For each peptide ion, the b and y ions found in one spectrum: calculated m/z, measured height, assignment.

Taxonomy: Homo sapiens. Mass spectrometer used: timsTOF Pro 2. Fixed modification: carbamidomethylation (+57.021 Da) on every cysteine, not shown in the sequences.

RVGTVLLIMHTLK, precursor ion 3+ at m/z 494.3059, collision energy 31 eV
-----
313.198 29 = b3
361.245 23 = y3
370.245 15 = b7^2
414.246 11 = b4
498.303 49 = y4
513.314 44 = b5
611.360 14 = b11^2
626.398 100 = b6
629.344 24 = y5
739.482 85 = b7
742.428 44 = y6
852.567 37 = b8
855.512 13 = y7
968.596 18 = y8
983.607 17 = b9
-----

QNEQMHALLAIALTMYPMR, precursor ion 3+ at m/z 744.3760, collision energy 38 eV
-----
384.658 80 = b6^2
403.212 39 = y3
420.177 37 = b7^2
476.719 46 = b8^2
533.261 38 = b9^2
566.276 69 = y4
568.779 33 = b10^2
625.322 26 = b11^2
631.250 28 = b5
660.840 50 = b12^2
696.891 32 = y12^2
697.316 38 = y5
717.382 14 = b13^2
767.906 37 = b14^2
768.309 15 = b6
798.364 96 = y6
833.426 73 = b15^2
839.346 18 = b7
911.448 29 = y7
952.431 26 = b8
982.485 100 = y8
995.010 32 = y17^2
1065.515 19 = b9
1095.569 17 = y9
1136.552 24 = b10
1166.606 14 = y10
1249.636 12 = b11
1279.690 14 = y11
1320.673 26 = b12
-----

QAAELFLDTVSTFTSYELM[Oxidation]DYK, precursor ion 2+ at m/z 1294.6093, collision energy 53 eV
-----
513.267 100 = b5
572.238 51 = y4
660.335 67 = b6
685.323 63 = y5
773.419 44 = b7
814.365 73 = y6
888.446 53 = b8
989.494 91 = b9
1064.460 88 = y8
1175.594 24 = b11
-----

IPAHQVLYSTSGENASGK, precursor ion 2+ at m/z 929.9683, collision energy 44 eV
-----
291.166 83 = y3
419.240 45 = b4
547.299 85 = b5
646.367 100 = b6
662.310 57 = y7
749.342 34 = y8
759.451 40 = b7
850.390 47 = y9
922.515 18 = b8
937.422 45 = y10
1009.547 18 = b9
1110.594 12 = b10
1213.570 39 = y12
1312.638 25 = y13
1648.792 28 = y16
-----

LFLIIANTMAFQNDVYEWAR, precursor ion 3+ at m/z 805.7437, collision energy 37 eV
-----
374.244 52 = b3
487.328 65 = b4
561.278 53 = y4
590.773 100 = y9^2
600.412 22 = b5
664.307 12 = y10^2
724.341 54 = y5
765.346 25 = y12^2
785.492 43 = b7
823.410 33 = y6
886.540 30 = b8
938.437 34 = y7
1017.580 39 = b9
1052.480 54 = y8
1180.538 22 = y9
1235.686 14 = b11
-----

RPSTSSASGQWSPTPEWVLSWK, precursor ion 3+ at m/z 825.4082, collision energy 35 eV
-----
254.161 13 = b2
333.192 20 = y2
387.691 28 = b8^2
416.201 22 = b9^2
420.224 33 = y3
442.241 6 = b4
480.231 49 = b10^2
522.779 33 = y8^2
533.308 14 = y4
573.270 30 = b11^2
573.303 20 = y9^2
616.305 19 = b6
616.786 100 = b12^2
621.830 65 = y10^2
632.377 19 = y5
665.313 16 = b13^2
665.346 34 = y11^2
687.342 24 = b7
715.837 28 = b14^2
758.385 43 = y12^2
774.374 20 = b8
818.456 21 = y6
822.414 21 = y13^2
831.396 26 = b9
850.925 18 = y14^2
921.924 19 = b17^2
929.960 14 = y16^2
947.499 10 = y7
959.454 46 = b10
971.458 28 = b18^2
1028.000 23 = b19^2
1044.551 41 = y8
1067.516 8 = y19^2
1071.516 24 = b20^2
1145.533 22 = b11
1145.599 13 = y9
1164.556 24 = b21^2
1232.565 14 = b12
1242.652 22 = y10
1329.684 12 = y11
1430.666 14 = b14
1515.763 10 = y12
1643.822 23 = y13
-----

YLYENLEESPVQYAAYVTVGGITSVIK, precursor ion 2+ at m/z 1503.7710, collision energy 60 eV
-----
446.297 100 = y4
547.345 22 = y5
683.304 35 = b5
774.472 38 = y8
796.388 24 = b6
873.540 24 = y9
925.430 28 = b7
974.588 42 = y10
1054.473 11 = b8
1073.656 13 = y11
1141.505 12 = b9
1238.558 5 = b10
1307.757 54 = y13
-----

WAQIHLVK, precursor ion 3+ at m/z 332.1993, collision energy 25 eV
-----
359.265 40 = y3
375.208 81 = b6^2
496.324 100 = y4
499.266 32 = b4
609.408 31 = y5
737.467 49 = y6
-----

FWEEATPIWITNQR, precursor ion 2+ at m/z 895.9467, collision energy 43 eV
-----
334.155 41 = b2
417.220 23 = y3
463.198 24 = b3
518.268 37 = y4
592.240 34 = b4
663.277 26 = b5
764.325 31 = b6
817.432 19 = y6
1027.568 100 = y8
1128.616 24 = y9
1199.653 22 = y10
1457.738 33 = y12
1488.716 37 = b12
-----

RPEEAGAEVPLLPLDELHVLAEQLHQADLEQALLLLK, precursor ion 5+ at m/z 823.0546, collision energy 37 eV
-----
320.656 44 = b6^2
420.696 33 = b8^2
470.230 46 = b9^2
512.246 23 = b4
518.757 64 = b10^2
575.299 49 = b11^2
583.283 28 = b5
599.449 38 = y5
640.305 51 = b6
670.486 15 = y6
677.901 40 = y12^2
711.342 28 = b7
746.430 51 = y13^2
798.545 41 = y7
840.385 100 = b8
927.587 35 = y8
939.453 98 = b9
1073.118 26 = y19^2
1141.647 20 = y20^2
1149.590 21 = b11
1226.735 20 = y11
1262.674 30 = b12
1262.710 21 = y22^2
1354.794 19 = y12
1359.727 36 = b13
1425.292 25 = y25^2
-----

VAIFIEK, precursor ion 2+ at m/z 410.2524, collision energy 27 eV
-----
276.155 37 = y2
389.239 26 = y3
536.308 100 = y4
544.349 22 = b5
649.392 34 = y5
673.392 25 = b6
720.429 53 = y6
-----

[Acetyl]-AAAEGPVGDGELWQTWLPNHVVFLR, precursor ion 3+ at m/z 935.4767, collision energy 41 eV
-----
256.129 62 = b3
385.172 10 = b4
442.193 46 = b5
534.340 29 = y4
547.827 48 = y9^2
638.314 35 = b7
691.391 58 = y11^2
695.336 26 = b8
848.460 48 = y13^2
905.002 53 = y14^2
969.523 43 = y15^2
981.563 41 = y8
998.034 100 = y16^2
1055.547 46 = y17^2
1084.058 51 = y18^2
1094.647 28 = y9
1133.592 39 = y19^2
1182.118 43 = y20^2
1210.629 45 = y21^2
1275.150 22 = y22^2
1280.726 28 = y10
1295.590 23 = b13
1509.833 38 = y12
-----